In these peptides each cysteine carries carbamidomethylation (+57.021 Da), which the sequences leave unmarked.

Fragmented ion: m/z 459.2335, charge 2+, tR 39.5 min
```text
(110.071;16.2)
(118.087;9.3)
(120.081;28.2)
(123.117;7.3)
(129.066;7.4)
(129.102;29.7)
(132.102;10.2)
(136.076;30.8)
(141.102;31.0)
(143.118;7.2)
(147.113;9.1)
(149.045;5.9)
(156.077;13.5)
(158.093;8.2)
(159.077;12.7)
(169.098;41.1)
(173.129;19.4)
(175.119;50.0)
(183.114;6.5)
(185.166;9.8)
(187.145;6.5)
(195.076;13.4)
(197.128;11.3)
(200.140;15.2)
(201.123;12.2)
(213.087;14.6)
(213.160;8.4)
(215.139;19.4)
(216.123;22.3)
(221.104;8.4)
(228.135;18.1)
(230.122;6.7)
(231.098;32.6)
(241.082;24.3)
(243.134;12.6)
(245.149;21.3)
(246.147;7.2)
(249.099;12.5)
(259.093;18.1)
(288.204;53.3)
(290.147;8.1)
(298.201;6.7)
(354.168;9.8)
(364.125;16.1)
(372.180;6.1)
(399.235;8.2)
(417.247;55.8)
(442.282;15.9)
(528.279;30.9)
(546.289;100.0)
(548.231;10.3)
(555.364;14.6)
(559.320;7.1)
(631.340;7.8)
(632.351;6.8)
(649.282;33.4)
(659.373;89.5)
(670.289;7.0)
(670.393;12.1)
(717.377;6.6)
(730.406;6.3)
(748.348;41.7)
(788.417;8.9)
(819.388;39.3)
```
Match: EELEELR (highly likely, 95%)
Precursor mass error: +2.5 ppm | Intensity explained: 40% | Backbone bonds with an ion: 6 of 6 | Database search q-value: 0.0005
Labelled peaks:
mz,ion
546.289,y4
659.373,y5
417.247,y3
288.204,y2
175.119,y1
231.098,a2
528.279,y4-H2O
241.082,b2-H2O
259.093,b2
354.168,b3-H2O
788.417,y6
399.235,y3-H2O
158.093,y1-NH3
372.180,b3

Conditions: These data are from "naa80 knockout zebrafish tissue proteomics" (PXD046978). Organism of origin: Danio rerio. Experimental condition: material: gut; genotype: wild type. Proteolysis: trypsin. The mass spectrometer used was Orbitrap Exploris 480, with HCD as the fragmentation method.